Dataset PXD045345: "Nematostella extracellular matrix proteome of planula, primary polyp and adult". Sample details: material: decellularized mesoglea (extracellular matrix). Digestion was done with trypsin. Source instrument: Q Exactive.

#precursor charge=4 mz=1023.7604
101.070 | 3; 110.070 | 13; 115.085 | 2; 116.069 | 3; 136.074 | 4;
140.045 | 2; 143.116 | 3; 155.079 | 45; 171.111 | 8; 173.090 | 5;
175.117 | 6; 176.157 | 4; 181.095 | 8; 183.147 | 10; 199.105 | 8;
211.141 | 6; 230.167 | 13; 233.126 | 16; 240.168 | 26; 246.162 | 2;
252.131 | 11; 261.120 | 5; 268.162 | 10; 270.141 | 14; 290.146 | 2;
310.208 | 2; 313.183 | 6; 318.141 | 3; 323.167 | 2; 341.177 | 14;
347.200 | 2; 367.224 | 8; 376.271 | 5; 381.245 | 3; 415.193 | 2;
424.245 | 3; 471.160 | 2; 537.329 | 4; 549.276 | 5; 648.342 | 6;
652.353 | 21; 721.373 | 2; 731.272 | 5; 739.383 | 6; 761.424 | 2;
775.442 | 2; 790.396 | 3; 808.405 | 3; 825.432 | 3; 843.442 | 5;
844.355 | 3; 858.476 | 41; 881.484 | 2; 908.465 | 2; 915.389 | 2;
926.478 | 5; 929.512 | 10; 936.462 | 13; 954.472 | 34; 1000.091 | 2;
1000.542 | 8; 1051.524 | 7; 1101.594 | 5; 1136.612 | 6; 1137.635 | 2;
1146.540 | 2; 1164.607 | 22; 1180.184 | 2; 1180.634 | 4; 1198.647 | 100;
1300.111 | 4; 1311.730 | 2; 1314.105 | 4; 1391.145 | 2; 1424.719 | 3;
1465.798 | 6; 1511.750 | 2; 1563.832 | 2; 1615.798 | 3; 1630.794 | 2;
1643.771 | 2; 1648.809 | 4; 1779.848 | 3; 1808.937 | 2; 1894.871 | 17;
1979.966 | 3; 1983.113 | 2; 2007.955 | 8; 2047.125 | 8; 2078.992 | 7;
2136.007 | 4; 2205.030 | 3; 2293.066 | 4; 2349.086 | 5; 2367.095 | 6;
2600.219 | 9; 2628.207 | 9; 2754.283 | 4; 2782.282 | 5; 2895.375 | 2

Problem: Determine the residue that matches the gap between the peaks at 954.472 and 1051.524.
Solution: Peak-to-peak difference 97.052; matches proline (P), residue mass 97.053.

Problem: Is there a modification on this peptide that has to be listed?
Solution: Yes. Reportable: a TMT 6/10/11-plex tag on the N-terminus.

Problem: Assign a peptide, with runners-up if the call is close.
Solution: [+229.1629]-HGIDSSQPLPYSHMDIAGSSGPYPGIPTAAPIVAMATR - 99%

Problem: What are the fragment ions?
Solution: [(1198.647, "y12"), (155.079, "internal-GP"), (858.476, "y8"), (954.472, "b7"), (1164.607, "b9"), (652.353, "b4"), (1894.871, "b15"), (233.126, "internal-PY-CO"), (270.141, "internal-PTA"), (341.177, "internal-PTAA"), (936.462, "b7-H2O"), (230.167, "intact tag"), (110.070, "imm(H)"), (252.131, "internal-PTA-H2O"), (183.147, "internal-PL-CO"), (929.512, "y9"), (268.162, "internal-PGI"), (367.224, "b1"), (171.111, "internal-GI"), (1000.542, "y10"), (181.095, "internal-PT-H2O"), (199.105, "internal-PT"), (2007.955, "b16"), (2078.992, "b17"), (1051.524, "b8"), (1136.612, "a9"), (175.117, "y1"), (739.383, "b5"), (1465.798, "y15"), (211.141, "internal-PL"), (2367.095, "b21"), (648.342, "y6"), (1101.594, "y11"), (731.272, "internal-PYSHMD"), (2349.086, "b21-H2O"), (549.276, "y5"), (926.478, "y19-H2O²⁺"), (261.120, "internal-PY"), (173.090, "internal-TA"), (537.329, "b3"), (1648.809, "b13"), (1314.105, "b23²⁺"), (2293.066, "b20-NH3"), (2136.007, "b18"), (1180.634, "y12-H2O"), (136.074, "imm(Y)"), (2205.030, "b19-H2O"), (424.245, "b2"), (101.070, "imm(Q)"), (1424.719, "b11"), (381.245, "internal-APIV"), (143.116, "internal-GI-CO"), (318.141, "internal-GPY"), (1779.848, "b14"), (808.405, "b6-H2O"), (1979.966, "a16"), (721.373, "b5-H2O"), (1630.794, "b13-H2O"), (415.193, "internal-GPYP"), (1391.145, "b25²⁺"), (310.208, "internal-PIV"), (347.200, "y3"), (761.424, "y7"), (471.160, "internal-SHMD"), (1146.540, "b20-H2O²⁺"), (1311.730, "y13"), (1511.750, "b12")]

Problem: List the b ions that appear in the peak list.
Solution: b1, b2, b3, b4, b5, b7, b8, b9, b11, b12, b13, b14, b15, b16, b17, b18, b21, b23 and b25.

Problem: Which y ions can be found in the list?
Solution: y1, y3, y5, y6, y7, y8, y9, y10, y11, y12, y13 and y15.